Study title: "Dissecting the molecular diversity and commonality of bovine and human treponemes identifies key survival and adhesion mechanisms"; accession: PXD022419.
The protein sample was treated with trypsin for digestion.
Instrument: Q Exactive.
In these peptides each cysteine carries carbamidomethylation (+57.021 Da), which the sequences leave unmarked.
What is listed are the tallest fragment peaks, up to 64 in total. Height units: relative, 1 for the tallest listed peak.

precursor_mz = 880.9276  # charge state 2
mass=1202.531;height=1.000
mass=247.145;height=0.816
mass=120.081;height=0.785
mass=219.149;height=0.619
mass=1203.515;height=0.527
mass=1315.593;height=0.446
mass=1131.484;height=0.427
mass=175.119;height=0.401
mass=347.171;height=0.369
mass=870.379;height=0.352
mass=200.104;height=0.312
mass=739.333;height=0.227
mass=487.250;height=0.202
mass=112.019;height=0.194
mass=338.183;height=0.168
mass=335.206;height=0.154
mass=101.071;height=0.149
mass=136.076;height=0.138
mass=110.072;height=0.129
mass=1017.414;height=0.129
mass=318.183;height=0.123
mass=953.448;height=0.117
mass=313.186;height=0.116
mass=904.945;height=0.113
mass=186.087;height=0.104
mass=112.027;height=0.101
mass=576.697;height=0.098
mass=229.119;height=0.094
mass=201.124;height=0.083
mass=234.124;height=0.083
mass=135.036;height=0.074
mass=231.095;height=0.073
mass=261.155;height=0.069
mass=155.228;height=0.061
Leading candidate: VFAQIANFMGNTEYR
P(correct): 0.99
Bond coverage: 9 of 14; Order not shown by the fragments: V1-F2, N7-F8, G10-E13
Ions assigned: 175.119 (y1) | 338.183 (y2) | 739.333 (y6) | 870.379 (y7) | 1131.484 (y9) | 1202.531 (y10) | 1315.593 (y11) | 247.145 (b2) | 318.183 (b3) | 219.149 (a2) | 186.087 (internal AN) | 200.104 (internal AQ) | 313.186 (internal AQI) | 347.171 (internal FAQ) | 101.071 (immonium Q) | 120.081 (immonium F) | 136.076 (immonium Y)